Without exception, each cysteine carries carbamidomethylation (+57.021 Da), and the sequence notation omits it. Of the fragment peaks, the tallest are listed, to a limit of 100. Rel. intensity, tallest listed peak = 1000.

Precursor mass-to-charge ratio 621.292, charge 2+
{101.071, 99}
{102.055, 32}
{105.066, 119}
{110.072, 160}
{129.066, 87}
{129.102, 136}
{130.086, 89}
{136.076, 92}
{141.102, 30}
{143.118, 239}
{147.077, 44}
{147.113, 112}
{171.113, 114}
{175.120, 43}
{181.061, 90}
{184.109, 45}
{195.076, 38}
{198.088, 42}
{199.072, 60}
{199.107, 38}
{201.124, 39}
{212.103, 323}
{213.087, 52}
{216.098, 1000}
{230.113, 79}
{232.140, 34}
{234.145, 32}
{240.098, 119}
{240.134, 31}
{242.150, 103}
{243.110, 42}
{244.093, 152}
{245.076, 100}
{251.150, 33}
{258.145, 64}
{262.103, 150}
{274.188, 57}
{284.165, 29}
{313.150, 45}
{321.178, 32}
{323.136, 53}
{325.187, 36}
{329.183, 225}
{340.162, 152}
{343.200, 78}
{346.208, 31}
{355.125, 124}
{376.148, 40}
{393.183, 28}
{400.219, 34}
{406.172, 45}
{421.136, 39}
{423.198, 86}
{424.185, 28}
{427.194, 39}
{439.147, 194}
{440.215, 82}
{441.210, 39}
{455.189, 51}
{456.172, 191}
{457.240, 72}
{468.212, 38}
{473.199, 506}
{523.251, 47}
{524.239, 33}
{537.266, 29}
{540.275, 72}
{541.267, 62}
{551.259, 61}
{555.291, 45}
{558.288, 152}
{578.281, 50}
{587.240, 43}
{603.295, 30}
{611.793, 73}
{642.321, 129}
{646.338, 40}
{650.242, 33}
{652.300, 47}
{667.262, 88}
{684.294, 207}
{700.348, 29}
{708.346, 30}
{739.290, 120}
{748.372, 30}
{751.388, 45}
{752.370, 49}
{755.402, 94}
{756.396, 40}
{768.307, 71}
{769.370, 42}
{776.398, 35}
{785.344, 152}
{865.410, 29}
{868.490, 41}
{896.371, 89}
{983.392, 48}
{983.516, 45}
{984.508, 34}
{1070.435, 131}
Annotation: Q immonium (101.071) | internal TP-CO (171.113) | internal PN-CO (184.109) | b2-H2O+ (198.088) | b2-NH3+ (199.072) | internal TP (199.107) | internal PN (212.103) | b2+ (216.098) | internal QT (230.113) | internal QI (242.150) | internal NQ (243.110) | y2-H2O+ (244.093) | y2-NH3+ (245.076) | y2+ (262.103) | internal TPN (313.150) | internal IQT-H2O (325.187) | b3+ (329.183) | internal PNQ (340.162) | internal IQT (343.200) | y3+ (376.148) | internal PNPN (423.198) | b4-NH3+ (440.215) | internal QTPN (441.210) | y4-H2O+ (455.189) | y4-NH3+ (456.172) | b4+ (457.240) | y4+ (473.199) | b5-H2O+ (540.275) | b5-NH3+ (541.267) | internal PNPNQ (551.259) | b5+ (558.288) | y5+ (587.240) | y6-NH3+ (667.262) | y6+ (684.294) | y7+ (785.344) | y8-NH3+ (896.371)
Ranked matches:
1. SQIQTPNPNQD | almost certain, 99%
Bonds covered: 8 of 10 | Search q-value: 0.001 | Neutral mass: 1240.569 Da | Residues the ladder does not order: S1-Q2, Q10-D11

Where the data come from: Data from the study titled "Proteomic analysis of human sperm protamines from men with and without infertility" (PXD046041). The sample was obtained from Homo sapiens. Recorded for this sample: material: sperm; extract: acid-extracted protamines, gel bands of protamine 1 and 2. Protein cleavage by trypsin. Measured on Orbitrap Fusion Lumos.